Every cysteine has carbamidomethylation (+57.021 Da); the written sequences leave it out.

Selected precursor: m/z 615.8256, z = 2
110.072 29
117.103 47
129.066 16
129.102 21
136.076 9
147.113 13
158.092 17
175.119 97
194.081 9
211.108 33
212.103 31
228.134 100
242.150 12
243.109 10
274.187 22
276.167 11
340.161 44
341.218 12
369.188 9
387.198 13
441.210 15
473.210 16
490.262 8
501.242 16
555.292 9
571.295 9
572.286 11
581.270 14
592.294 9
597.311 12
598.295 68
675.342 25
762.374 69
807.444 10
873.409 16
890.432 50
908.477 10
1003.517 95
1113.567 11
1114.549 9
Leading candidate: VQLQSGQSEVR (high)
Chemical formula: C50H87N17O19
Calculated monoisotopic mass: 1229.6364 Da
Precursor mass error: +0.2 ppm
Explained intensity: 56%
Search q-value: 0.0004
Measured neutral mass: 1229.637 Da
Order not fixed by the main ion series: V1-Q2, G6-Q7, S8-E9
Peaks accounted for: b2 = 228.134, y1 = 175.119, y9 = 1003.517, y7 = 762.374, y8 = 890.432, b2-NH3 = 211.108, y6 = 675.342, y2 = 274.187, y1-NH3 = 158.092, y8-NH3 = 873.409, internal QL = 242.150, b3 = 341.218, y10-H2O = 1113.567, y10-NH3 = 1114.549, y4 = 490.262

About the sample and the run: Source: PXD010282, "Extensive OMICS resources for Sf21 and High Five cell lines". The study's record names Spodoptera frugiperda and Trichoplusia ni. Recorded for this sample: strain: Sf21; material: cells; extract: tryptic peptides, high pH reversed-phase prefractionated; method: MaxQuant Andromeda peak list, HCD FTMS. The digestion used trypsin. The peak lists were processed by MaxQuant, which moves fragments of known charge to their 1+ m/z.